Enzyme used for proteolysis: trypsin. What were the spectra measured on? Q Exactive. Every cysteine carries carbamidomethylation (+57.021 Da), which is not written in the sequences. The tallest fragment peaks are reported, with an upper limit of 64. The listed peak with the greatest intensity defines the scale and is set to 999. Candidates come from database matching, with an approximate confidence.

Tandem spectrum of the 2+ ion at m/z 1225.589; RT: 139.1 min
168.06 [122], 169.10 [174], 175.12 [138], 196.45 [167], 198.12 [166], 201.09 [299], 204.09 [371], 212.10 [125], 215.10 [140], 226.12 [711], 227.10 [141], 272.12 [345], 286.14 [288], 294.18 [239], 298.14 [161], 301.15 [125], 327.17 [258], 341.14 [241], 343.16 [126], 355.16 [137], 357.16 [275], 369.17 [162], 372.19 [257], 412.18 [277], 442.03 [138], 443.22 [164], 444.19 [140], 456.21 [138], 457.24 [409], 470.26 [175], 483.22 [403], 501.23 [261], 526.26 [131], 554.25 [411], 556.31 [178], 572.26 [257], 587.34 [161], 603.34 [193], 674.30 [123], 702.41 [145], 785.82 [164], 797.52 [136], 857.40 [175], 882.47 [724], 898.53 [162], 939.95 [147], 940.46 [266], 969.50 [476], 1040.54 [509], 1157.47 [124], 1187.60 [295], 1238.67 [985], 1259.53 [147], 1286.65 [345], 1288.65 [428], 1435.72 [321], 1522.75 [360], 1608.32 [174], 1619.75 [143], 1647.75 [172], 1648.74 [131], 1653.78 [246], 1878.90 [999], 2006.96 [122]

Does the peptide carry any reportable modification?
Negative.

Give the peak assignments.
y2 (294.18), y3 (457.24), y4 (556.31), y7 (882.47), y8 (969.50), y9 (1040.54), y10 (1187.60), y11 (1288.65), y12 (1435.72), y13 (1522.75), y14 (1653.78), y16 (1878.90), y16 2+ (939.95), y18 (2006.96), b2 (201.09), b3 (272.12), b4 (343.16), b6 (501.23), b7 (572.26), b6-H2O (483.22), b7-H2O (554.25), b17-NH3 (1648.74), int. AP (169.10), int. PQ-CO (198.12), int. PQ (226.12), int. SPT (286.14), int. AATG (301.15), int. PTQ (327.17), int. PQM (357.16), int. PQMS (444.19), y16 2+ iso1 (940.46)

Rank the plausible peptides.
AEAATGAPQMSFTFASPTQVYFK (confidence 99%)

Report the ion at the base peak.
The ion y16 accounts for m/z 1878.90: the last 16 residues (PQMSFTFASPTQVYFK), charge 1+.